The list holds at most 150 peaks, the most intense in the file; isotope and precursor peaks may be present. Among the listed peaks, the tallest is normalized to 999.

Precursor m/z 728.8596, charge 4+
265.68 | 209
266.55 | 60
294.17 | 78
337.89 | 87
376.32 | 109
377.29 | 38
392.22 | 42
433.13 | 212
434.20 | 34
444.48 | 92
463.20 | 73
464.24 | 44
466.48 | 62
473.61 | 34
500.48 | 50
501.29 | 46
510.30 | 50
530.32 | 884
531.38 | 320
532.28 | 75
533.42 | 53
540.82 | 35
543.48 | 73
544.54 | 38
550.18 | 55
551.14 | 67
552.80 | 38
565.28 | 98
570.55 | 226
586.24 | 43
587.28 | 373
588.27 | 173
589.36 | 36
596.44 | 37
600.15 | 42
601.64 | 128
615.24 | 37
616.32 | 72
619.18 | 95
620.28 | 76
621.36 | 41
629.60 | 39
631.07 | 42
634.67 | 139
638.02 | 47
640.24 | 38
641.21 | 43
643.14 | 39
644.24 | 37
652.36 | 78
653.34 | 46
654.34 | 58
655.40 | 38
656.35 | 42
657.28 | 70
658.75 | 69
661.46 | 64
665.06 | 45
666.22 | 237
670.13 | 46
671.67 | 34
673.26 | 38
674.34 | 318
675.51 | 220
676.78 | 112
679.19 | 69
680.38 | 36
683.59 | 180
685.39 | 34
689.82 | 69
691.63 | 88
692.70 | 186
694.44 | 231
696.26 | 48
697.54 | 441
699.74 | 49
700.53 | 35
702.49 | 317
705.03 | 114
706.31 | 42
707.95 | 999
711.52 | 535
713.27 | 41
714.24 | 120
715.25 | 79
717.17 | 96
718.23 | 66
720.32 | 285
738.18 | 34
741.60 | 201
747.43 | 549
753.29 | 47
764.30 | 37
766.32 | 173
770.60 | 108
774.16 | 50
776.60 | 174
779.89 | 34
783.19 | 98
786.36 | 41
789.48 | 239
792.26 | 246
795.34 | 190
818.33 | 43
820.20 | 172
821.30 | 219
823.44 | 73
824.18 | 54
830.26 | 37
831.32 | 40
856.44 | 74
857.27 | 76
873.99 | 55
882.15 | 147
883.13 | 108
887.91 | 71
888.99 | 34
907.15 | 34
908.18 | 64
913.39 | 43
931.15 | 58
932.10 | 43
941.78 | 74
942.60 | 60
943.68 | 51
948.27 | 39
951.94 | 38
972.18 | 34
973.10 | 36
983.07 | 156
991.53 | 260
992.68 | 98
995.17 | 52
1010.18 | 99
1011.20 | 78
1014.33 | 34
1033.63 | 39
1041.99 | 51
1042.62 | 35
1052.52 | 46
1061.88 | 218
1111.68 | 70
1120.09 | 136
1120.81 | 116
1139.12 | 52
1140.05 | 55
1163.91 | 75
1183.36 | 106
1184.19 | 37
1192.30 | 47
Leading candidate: [TMT6plex]-TYASTEQEQDAEENGVTGVSGPGK[TMT6plex]
How sure: very strong
Could also be: -
Modified residues: a TMT 6/10/11-plex tag on the N-terminus and a TMT 6/10/11-plex tag on K24; Chemical formula: C116[13C]8H196N30[15N]2O48; Monoisotopic mass: 2911.4089 Da; Precursor mass error: +0.1 ppm; Bonds covered: 11 of 23; Protein's organism: Homo sapiens; Neutral mass: 2911.409 Da
Identified fragments:
265.68	y3(2+)
337.89	y5(2+)
376.32	y1
377.29	y1 iso1
433.13	y2
434.20	y2 iso1
530.32	y3
531.38	y3 iso1
565.28	b3
587.28	y4
588.27	y4 iso1
652.36	b4
666.22	y12(2+)
674.34	y5
753.29	b5
766.32	y14(2+)
792.26	b12(2+)
991.53	b16(2+)
1120.09	b19(2+)

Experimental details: The material is from Homo sapiens. The sample: run type: fraction series; material: hiPSC-derived pancreatic endocrine cells and adult pancreatic islets (mixed in TMT pool); extract: basic pH reversed-phase peptide fraction. Proteolysis was carried out with trypsin. Spectra were recorded on Orbitrap Fusion using CID fragmentation. Expect fragment mass errors of up to 0.5 m/z.